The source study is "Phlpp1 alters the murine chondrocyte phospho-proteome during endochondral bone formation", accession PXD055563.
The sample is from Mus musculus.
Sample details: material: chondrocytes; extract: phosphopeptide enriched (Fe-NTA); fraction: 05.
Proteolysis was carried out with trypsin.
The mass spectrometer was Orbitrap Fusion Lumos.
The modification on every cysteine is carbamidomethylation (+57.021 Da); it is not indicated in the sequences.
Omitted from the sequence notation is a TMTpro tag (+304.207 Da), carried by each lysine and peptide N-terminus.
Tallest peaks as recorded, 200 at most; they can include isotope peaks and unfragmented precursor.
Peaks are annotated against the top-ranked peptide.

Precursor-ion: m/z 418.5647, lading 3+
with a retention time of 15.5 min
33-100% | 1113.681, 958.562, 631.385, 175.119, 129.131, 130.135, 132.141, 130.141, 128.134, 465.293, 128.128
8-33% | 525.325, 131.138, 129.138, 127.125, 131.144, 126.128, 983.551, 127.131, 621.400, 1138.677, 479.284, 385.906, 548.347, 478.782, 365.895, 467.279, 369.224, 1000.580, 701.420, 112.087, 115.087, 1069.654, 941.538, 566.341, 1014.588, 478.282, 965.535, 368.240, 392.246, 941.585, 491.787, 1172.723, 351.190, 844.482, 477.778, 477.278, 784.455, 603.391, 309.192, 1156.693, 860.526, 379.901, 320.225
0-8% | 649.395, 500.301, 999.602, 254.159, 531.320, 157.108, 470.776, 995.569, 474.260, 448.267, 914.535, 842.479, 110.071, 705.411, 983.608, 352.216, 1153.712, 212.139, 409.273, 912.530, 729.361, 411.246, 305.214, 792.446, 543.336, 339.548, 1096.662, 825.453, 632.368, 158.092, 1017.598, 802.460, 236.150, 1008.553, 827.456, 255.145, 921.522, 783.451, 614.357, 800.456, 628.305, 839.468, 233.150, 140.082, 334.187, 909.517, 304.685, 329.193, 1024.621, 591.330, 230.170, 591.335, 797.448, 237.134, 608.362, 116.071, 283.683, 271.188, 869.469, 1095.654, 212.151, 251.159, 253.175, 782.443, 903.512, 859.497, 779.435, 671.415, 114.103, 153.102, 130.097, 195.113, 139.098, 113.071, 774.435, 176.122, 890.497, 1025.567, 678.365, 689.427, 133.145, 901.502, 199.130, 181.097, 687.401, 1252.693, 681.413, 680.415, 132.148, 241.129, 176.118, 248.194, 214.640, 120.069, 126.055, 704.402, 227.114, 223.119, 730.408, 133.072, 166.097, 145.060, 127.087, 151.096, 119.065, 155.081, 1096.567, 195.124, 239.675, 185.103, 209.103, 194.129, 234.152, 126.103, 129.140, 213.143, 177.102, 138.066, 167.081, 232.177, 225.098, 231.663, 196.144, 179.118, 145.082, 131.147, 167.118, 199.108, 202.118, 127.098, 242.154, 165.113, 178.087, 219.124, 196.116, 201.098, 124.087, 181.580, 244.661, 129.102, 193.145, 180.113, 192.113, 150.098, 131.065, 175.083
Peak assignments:
- imm(R-NH3), 112.09
- tag reporter, 126.13
- tag reporter, 127.13
- tag reporter, 127.13
- tag reporter, 128.13
- tag reporter, 128.13
- tag reporter, 129.13
- tag reporter, 129.14
- tag reporter, 129.14
- tag reporter, 130.14
- tag reporter, 130.14
- tag reporter, 131.14
- tag reporter, 131.14
- tag reporter, 131.15
- tag reporter, 132.14
- tag reporter, 132.15
- tag reporter, 133.15
- y1-H2O, 157.11
- y1-NH3, 158.09
- y1, 175.12
- y1 M+1, 176.12
- y3^2, 214.64
- y5-H3PO4^2, 304.69
- tag ion, 305.21
- parent-H3PO4^3, 385.91
- b1, 392.25
- y3-NH3, 411.25
- y4, 525.33
- b2-NH3, 531.32
- b2, 548.35
- y5-H3PO4, 608.36
- b3-H3PO4, 631.39
- b3, 729.36
ID: SRT[+79.9663]PPRR (fairly high)
Formula: C43[13C]7H90N17[15N]2O16P; Share of listed intensity explained: 40%; Backbone bonds with an ion: 5 of 6; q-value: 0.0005; Precursor neutral mass: 1252.672 Da; Order not fixed by the main ion series: P5-R6